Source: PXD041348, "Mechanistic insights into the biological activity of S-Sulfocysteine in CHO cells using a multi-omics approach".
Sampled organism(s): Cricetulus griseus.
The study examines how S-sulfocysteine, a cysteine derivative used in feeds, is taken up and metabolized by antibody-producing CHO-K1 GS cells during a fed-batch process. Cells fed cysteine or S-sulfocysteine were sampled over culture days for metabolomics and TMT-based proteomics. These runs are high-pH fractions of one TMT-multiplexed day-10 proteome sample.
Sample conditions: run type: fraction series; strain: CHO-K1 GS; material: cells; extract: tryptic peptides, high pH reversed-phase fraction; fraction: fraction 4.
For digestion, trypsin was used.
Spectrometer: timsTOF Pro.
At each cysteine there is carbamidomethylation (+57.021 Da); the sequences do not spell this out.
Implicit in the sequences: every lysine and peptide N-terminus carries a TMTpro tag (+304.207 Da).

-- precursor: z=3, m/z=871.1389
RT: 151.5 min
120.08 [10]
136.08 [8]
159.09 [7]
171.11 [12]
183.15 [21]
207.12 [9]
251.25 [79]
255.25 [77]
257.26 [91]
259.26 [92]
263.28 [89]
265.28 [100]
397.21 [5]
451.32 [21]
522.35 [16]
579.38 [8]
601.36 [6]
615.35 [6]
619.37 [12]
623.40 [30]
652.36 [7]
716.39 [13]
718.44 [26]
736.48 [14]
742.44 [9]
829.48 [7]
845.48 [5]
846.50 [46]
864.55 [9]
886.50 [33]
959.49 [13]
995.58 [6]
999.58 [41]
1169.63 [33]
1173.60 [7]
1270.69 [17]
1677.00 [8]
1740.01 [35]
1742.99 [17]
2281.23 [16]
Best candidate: YFTLGLPTGSTPLGCYQK
Chance of being right: 99%
Modifications: only the fixed ones
Error: -2.5 ppm
Backbone bonds with an ion: 10 of 17
Source protein: Glucosamine-6-phosphate isomerase (Gnpda1, A0A8C2N460)
Organism: Cricetulus griseus
Observed mass: 2610.395 Da
Order not shown by the fragments: Y1-F2, P7-T11, P12-L13, G14-C15
Peak assignments: 120.08 is imm. F | 136.08 is imm. Y | 451.32 is y1 | 579.38 is y2 | 615.35 is b2 | 716.39 is b3 | 742.44 is y3 | 829.48 is b4 | 886.50 is b5 | 959.49 is y5 | 999.58 is b6 | 1169.63 is y7